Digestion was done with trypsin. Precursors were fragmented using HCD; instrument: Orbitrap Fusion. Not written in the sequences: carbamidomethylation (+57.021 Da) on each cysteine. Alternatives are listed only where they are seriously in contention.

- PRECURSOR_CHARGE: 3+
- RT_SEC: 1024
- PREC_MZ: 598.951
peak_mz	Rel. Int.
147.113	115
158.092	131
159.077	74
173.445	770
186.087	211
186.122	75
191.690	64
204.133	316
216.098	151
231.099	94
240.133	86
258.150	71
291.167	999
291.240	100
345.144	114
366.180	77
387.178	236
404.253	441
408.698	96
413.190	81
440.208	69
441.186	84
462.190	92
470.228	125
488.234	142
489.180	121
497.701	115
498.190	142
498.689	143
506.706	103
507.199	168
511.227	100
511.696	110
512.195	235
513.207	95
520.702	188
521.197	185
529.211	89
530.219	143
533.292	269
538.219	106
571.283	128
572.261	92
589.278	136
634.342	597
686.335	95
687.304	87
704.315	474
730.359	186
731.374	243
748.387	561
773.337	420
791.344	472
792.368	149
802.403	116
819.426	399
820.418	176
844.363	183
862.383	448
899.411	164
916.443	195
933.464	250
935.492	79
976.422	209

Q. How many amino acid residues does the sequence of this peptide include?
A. 17 amino acid residues.

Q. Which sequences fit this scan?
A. KEETTDSANANTEISGK, very high

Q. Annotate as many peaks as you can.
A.
* 147.11 = y(1)
* 204.13 = y(2)
* 291.17 = y(3)
* 404.25 = y(4)
* 533.29 = y(5)
* 634.34 = y(6)
* 748.39 = y(7)
* 819.43 = y(8)
* 933.46 = y(9)
* 488.23 = b(4)
* 589.28 = b(5)
* 704.32 = b(6)
* 791.34 = b(7)
* 862.38 = b(8)
* 976.42 = b(9)
* 186.12 = y(2)-H2O
* 366.18 = y(7)-NH3++
* 802.40 = y(8)-NH3
* 916.44 = y(9)-NH3
* 240.13 = b(2)-H2O
* 470.23 = b(4)-H2O
* 571.28 = b(5)-H2O
* 572.26 = b(5)-NH3
* 773.34 = b(7)-H2O
* 844.36 = b(8)-H2O
* 687.30 = b(13)-H2O++
* 158.09 = int(AN-CO)
* 159.08 = int(SA)
* 186.09 = int(AN)
* 216.10 = int(NT)
* 231.10 = int(ET)
* 345.14 = int(NTE)

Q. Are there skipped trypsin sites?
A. The sequence shows 1: after K1.

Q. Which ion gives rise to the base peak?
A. m/z 291.167, ion y(3), the last 3 residues (SGK), charge 1+.